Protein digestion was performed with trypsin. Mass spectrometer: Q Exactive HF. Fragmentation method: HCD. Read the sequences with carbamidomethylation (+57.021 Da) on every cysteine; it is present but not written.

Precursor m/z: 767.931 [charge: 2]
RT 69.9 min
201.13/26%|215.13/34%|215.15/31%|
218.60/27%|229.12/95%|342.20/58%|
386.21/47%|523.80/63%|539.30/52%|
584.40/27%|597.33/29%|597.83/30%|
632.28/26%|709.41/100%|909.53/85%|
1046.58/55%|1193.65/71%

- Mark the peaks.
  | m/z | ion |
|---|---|
| 539.30 | y4 |
| 709.41 | y6 |
| 909.53 | y7 |
| 1046.58 | y8 |
| 523.80 | y8++ |
| 1193.65 | y9 |
| 597.33 | y9++ |
| 229.12 | b2 |
| 342.20 | b3 |
| 201.13 | a2 |
| 597.83 | y9++ M+1 |

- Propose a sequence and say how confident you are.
  DLIFHK[Lactyl]GLHNLR
Probability: 90%

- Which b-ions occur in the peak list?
  b2 and b3.

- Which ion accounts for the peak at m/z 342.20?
  The ion observed at m/z 342.20 is b3. It represents the first 3 residues (DLI), charge 1+.

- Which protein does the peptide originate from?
  Protein timeless homolog (TIMELESS, Q9UNS1), residues 294 to 305.